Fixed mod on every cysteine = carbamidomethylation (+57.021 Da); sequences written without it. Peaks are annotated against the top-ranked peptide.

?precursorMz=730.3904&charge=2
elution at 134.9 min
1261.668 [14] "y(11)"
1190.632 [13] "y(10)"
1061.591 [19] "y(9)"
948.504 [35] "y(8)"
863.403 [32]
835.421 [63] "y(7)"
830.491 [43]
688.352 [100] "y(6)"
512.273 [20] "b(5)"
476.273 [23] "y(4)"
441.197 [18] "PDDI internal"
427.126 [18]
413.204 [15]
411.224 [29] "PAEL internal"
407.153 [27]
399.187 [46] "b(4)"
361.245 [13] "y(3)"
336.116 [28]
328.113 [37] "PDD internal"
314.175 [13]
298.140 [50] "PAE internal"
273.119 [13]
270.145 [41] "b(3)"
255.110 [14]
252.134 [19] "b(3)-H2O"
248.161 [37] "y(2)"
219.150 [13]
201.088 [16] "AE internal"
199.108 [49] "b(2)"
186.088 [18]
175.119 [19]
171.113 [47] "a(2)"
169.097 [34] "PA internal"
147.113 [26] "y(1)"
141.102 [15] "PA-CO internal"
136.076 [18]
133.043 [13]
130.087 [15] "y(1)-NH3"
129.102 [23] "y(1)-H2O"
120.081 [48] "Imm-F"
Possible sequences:
#1 TPAELLFPDDITK (0.99)
Molecular formula: C67H106N14O22; Monoisotopic mass: 1458.7606 Da; Error: +3.9 ppm; Explained intensity: 75%; Backbone bonds with an ion: 10 of 12; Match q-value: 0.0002; Protein: Putative acid phosphatase 5 (pho-5, Q10944); Location: 44-56; Species: Caenorhabditis elegans; Measured neutral mass: 1458.766 Da; Order taken from the database: T1-P2, P8-D9

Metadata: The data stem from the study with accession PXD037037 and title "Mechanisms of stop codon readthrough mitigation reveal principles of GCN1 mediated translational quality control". The study's record names Caenorhabditis elegans and Homo sapiens. Proteins were proteolysed with trypsin. The instrument was Q Exactive HF, and the fragmentation method was HCD.